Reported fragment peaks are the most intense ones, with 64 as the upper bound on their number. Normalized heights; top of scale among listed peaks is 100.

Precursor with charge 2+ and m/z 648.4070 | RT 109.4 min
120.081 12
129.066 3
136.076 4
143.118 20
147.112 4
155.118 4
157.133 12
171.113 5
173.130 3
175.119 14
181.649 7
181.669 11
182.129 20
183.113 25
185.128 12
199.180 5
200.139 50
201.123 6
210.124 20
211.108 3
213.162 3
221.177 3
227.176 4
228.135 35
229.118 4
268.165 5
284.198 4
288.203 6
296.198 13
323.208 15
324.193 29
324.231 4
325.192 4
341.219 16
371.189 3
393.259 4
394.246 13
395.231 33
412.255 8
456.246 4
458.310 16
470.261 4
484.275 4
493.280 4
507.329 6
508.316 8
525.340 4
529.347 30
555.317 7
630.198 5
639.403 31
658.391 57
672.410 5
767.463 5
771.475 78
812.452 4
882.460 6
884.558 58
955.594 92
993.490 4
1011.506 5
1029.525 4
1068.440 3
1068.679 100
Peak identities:
y1 +R	175.119
y2 +L	288.203
y4 +GL	458.310
y5 +A	529.347
y6 +E	658.391
y7 +L	771.475
y8 +L	884.558
y9 +A	955.594
y10 +I	1068.679
b2 +QV	228.135
b3 +I	341.219
b4 +A	412.255
b5 +L	525.340
b7 +LE	767.463
b2-H2O	210.124
b2-NH3	211.108
b3-H2O	323.208
b3-NH3	324.193
b4-H2O	394.246
b4-NH3	395.231
b5-H2O	507.329
b5-NH3	508.316
a2	200.139
precursor-H2O++	639.403
internal AG	129.066
internal GL-CO	143.118
internal IA-CO	157.133
internal GL	171.113
internal IA	185.128
internal LL-CO	199.180
internal VI	213.162
internal LL	227.176
internal VIA	284.198
Best candidate: QVIALLEAGLLR - confident, 99%
Formula: C59H106N16O16
Precursor error: +1.7 ppm
Intensity explained: 80%
Cleavages seen: 9 of 11
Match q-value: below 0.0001
From protein: Transcriptional regulator Rv0485 (Rv0485, P9WKV1)

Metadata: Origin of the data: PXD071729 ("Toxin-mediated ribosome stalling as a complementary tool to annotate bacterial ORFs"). The sample was taken from Mycobacterium tuberculosis H37Rv. Digested with trypsin. Measurements were performed with Orbitrap Eclipse as the instrument.